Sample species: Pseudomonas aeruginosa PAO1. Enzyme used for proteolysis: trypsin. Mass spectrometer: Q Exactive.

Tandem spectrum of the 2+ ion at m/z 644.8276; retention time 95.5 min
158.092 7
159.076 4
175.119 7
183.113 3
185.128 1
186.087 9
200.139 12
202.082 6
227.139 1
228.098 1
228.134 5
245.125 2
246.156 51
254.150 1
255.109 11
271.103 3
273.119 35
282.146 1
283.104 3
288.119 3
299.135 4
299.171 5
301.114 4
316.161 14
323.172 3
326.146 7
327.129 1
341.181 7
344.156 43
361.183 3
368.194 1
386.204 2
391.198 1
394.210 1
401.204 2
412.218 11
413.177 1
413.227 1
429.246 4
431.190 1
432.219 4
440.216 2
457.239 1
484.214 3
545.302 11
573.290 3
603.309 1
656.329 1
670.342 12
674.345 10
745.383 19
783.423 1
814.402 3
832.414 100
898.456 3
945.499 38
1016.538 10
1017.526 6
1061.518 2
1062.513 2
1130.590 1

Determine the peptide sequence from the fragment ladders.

Given a precursor m/z of 644.8276 and a charge of 2+, the neutral mass equals 1287.641 Da.

y series, C-terminal end first, starting from the mass of water plus a proton (19.018):
y1 175.119: +156.101 = R
y2 246.156: +71.037 = A
y3 361.183: +115.027 = D
y4 432.219: +71.036 = A
y5 545.302: +113.083 = L/I
y6 674.345: +129.043 = E
y7 745.383: +71.038 = A
y8 832.414: +87.031 = S
y9 945.499: +113.085 = L/I
y10 1016.538: +71.039 = A
Between the last y ion and the whole peptide (MH+): 272.11 = a gap (residues unknown)

From the N-terminus, the b series, with one proton (1.007) as its origin:
b2 159.076: +158.069 = perhaps A + S, or G + T (order unknown)
b3 273.119: +114.043 = N
b4 344.156: +71.037 = A
b5 457.239: +113.083 = L/I

These steps get as far as (158.069 Da)NALSAELADAR, leaving the gaps open. Leu and Ile weigh the same, so both are written L.

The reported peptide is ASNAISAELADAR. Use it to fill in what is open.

158.069 = AS (calculated 158.069)
Its calculated mass is 1287.642 Da, and the precursor gives 1287.641.

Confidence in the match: 0.99
Assigned peaks: y1-NH3 = 158.092 | b2 = 159.076 | y1 = 175.119 | int(AI) = 185.128 | int(NA) = 186.087 | int(SN) = 202.082 | a3 = 245.125 | y2 = 246.156 | b3-H2O = 255.109 | b3 = 273.119 | int(SAE) = 288.119 | int(NAI) = 299.171 | a4 = 316.161 | b4-H2O = 326.146 | b4-NH3 = 327.129 | b4 = 344.156 | y3 = 361.183 | int(SNAI) = 386.204 | int(ISAE) = 401.204 | a5 = 429.246 | y4 = 432.219 | b5-NH3 = 440.216 | b5 = 457.239 | y5 = 545.302 | y6-H2O = 656.329 | y6 = 674.345 | y7 = 745.383 | y8-H2O = 814.402 | y8 = 832.414 | y9 = 945.499 | y10 = 1016.538
Probable co-eluting peptide: NLYDLPPEEAK [z=2] - b2 = 228.134 | b3 = 391.198 | y5 = 573.290 | y6 = 670.342 | y7 = 783.423 | y8 = 898.456 | y9 = 1061.518